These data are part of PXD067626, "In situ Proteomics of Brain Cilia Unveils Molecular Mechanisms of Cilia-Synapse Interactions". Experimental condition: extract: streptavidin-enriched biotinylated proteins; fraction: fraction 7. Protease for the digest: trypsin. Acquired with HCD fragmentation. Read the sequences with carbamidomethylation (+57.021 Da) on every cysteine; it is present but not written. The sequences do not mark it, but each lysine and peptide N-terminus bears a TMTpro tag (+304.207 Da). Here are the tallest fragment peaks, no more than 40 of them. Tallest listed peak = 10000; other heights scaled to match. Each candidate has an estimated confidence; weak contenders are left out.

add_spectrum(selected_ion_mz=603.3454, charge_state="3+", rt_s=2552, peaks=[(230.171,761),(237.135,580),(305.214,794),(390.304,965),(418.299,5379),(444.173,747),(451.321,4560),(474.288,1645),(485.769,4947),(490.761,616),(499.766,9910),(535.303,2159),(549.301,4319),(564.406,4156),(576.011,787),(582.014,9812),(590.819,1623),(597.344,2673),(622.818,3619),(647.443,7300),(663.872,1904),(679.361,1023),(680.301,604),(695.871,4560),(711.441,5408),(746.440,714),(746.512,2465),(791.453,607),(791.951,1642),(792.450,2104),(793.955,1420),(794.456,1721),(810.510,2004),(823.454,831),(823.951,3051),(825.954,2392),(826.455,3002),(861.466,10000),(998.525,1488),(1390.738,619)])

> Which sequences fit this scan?
LPSGSDHVM(+15.99)LK
Match confidence: 0.99

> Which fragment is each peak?
237.14 -> int HV, 305.21 -> whole tag, 390.30 -> a1+, 418.30 -> b1+, 444.17 -> int PSGSD, 451.32 -> y1+, 474.29 -> y5++, 490.76 -> b7-H2O++, 499.77 -> b7++, 549.30 -> b8++, 564.41 -> y2+, 582.01 -> prec-CH4SO+++, 597.34 -> prec-H2O+++, 622.82 -> b9++, 647.44 -> y3-CH4SO+, 663.87 -> y10-CH4SO++, 679.36 -> b10++, 695.87 -> y10++, 711.44 -> y3+, 746.44 -> b5+, 746.51 -> y4-CH4SO+, 810.51 -> y4+, 861.47 -> b6+, 998.53 -> b7+, 1390.74 -> y10+